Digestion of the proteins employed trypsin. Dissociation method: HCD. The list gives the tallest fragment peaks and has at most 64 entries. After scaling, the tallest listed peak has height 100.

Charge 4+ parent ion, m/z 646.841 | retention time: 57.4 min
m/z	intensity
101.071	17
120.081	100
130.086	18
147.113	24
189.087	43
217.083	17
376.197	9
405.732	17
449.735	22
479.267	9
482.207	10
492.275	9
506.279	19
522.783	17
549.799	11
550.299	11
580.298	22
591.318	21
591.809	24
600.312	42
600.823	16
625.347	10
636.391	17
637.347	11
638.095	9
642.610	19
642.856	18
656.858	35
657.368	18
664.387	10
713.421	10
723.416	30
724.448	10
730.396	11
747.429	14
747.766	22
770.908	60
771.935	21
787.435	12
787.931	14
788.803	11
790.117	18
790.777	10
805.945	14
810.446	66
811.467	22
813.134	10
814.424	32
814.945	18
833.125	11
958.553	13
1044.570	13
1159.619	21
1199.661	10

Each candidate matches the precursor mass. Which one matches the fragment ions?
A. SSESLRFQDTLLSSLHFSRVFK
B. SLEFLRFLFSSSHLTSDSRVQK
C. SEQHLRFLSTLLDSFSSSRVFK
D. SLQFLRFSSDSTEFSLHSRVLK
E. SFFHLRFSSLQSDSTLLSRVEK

Option C. Ion types: b and y; matched: 3 for A, 2 for B, 19 for C, 2 for D and 2 for E.

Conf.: 99%
Annotation:
imm. Q: 101.07
imm. F: 120.08
y1-NH3: 130.09
y1: 147.11
a2: 189.09
b2: 217.08
b6 2+: 376.20
y7 2+: 405.73
b7 2+: 449.74
y8 2+: 479.27
b4: 482.21
b8 2+: 506.28
y9 2+: 522.78
b9 2+: 549.80
b9 2+ isotope: 550.30
y10 2+: 580.30
b10-H2O 2+: 591.32
b10-NH3 2+: 591.81
b10 2+: 600.31
y5: 636.39
b11 2+: 656.86
y6: 723.42
y19 3+: 747.43
y19 3+ isotope: 747.77
b13 2+: 770.91
y14 2+: 787.44
y14 2+ isotope: 787.93
y20 3+: 790.12
y7: 810.45
b14 2+: 814.42
y21 3+: 833.13
y9: 1044.57